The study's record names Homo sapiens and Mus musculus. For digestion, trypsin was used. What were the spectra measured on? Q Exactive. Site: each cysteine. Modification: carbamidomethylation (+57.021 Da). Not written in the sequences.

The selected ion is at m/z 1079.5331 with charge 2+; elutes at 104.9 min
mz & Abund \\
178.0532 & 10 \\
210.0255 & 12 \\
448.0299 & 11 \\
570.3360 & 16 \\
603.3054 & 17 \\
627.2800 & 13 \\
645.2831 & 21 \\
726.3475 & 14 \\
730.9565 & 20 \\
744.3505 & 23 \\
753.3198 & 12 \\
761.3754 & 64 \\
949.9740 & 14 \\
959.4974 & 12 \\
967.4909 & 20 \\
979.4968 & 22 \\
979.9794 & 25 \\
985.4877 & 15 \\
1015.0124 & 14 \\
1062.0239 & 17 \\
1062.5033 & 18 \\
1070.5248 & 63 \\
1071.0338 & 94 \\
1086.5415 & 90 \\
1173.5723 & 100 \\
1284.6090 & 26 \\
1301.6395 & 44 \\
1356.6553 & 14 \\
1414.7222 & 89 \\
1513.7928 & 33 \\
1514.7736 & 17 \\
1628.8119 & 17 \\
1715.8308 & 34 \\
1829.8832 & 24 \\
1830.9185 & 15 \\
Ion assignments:
603.3054 → y5+
627.2800 → b6-H2O+
645.2831 → b6+
726.3475 → b7-H2O+
744.3505 → b7+
761.3754 → y7+
967.4909 → b9-H2O+
979.4968 → y18++
985.4877 → b9+
1015.0124 → y19++
1070.5248 → p-H2O++
1071.0338 → p-NH3++
1086.5415 → y10+
1173.5723 → y11+
1284.6090 → y12-NH3+
1301.6395 → y12+
1414.7222 → y13+
1513.7928 → y14+
1628.8119 → y15+
1715.8308 → y16+
1829.8832 → y17+
Candidate: EAKNSDVLQSPLDSAARDEL 99%
Precursor mass error: -1.5 ppm; Matched intensity: 80%; Bonds covered: 12 of 19; Measured neutral mass: 2157.052 Da; Residues the ladder does not order: P11-D13, S14-A15, A16-L20